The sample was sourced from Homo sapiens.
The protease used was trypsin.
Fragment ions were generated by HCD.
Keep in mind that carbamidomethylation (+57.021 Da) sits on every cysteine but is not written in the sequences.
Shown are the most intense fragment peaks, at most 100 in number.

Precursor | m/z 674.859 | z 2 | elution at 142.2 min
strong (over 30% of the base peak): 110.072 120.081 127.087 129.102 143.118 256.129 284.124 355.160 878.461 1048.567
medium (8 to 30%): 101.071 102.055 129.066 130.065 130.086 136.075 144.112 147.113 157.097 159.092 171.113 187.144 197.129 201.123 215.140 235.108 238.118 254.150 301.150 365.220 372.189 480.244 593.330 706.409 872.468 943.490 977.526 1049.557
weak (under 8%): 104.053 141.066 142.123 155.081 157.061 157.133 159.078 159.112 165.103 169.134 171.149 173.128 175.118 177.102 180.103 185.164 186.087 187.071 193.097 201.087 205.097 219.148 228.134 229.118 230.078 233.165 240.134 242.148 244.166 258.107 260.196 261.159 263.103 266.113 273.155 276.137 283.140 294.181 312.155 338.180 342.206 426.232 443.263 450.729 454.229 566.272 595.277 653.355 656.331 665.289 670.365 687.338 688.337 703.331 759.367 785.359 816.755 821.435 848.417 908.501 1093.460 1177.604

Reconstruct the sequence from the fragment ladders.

The precursor ion at m/z 674.859 carries charge 2+, so its neutral mass is 1347.703 Da.

y series | from C-terminus | start H2O + H+ (19.018):
y1 147.113: +128.095 = K
y2 294.181: +147.068 = F
y3 365.220: +71.039 = A
y4 480.244: +115.024 = D
y5 593.330: +113.086 = L/I
y6 706.409: +113.079 = L/I
y7 821.435: +115.026 = D
y8 878.461: +57.026 = G
y9 977.526: +99.065 = V
y10 1048.567: +71.041 = A
y11 1177.604: +129.037 = E
What is left from the last y ion to MH+: 171.11 = K with the terminal +43.01

For the b series, read from the N-terminus and start from a proton (1.007):
b? 301.150: +300.143 = a stretch of undetermined residues
b? 372.189: +71.039 = A

The spectrum is assigned to [Carbamyl]-KEAVGDLLDAFK, calculated mass 1347.703 Da. Telling L from I takes more than these masses.

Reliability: near certain
Peak labels:
102.055  imm. E
120.081  imm. F
129.102  y1-H2O
130.086  y1-NH3
143.118  AV-CO internal
144.112  a1
147.113  y1
157.097  VG internal
159.078  DA-CO internal
171.113  AV internal
187.071  DA internal
201.087  EA internal
201.123  DL-CO internal
228.134  AVG internal
229.118  DL internal
273.155  a2
283.140  b2-H2O
284.124  b2-NH3
294.181  y2
301.150  b2
355.160  b3-NH3
365.220  y3
372.189  b3
426.232  b8-H2O 2+
454.229  b4-NH3
480.244  y4
593.330  y5
706.409  y6
821.435  y7
878.461  y8
977.526  y9
1048.567  y10
1177.604  y11